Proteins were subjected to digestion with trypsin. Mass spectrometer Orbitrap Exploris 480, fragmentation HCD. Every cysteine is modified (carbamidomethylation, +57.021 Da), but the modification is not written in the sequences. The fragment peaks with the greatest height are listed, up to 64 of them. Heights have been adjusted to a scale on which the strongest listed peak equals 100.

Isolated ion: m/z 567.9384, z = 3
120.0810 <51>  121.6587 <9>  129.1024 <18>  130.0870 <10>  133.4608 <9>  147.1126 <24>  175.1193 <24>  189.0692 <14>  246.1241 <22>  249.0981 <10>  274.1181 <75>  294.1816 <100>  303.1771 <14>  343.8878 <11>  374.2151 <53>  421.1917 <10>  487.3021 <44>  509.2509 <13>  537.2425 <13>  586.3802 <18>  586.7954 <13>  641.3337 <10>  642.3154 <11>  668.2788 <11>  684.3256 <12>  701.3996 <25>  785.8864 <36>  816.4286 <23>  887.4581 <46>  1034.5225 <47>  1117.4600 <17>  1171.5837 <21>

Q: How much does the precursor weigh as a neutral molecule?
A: 1700.793 Da, the result of (m/z minus 1.00728) times 3.

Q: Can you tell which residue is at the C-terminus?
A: Arginine, symbol R.

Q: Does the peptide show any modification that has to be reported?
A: No modifications to list.

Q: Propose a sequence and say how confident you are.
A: MGDVQHFADDVIAQR (confidence 0.99)

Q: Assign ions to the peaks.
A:
120.0810  F immonium
175.1193  y1
189.0692  b2
303.1771  y2
374.2151  y3
487.3021  y4
509.2509  y9-NH3^2
668.2788  b6
701.3996  y6
785.8864  y14^2
816.4286  y7
887.4581  y8
1034.5225  y9
1171.5837  y10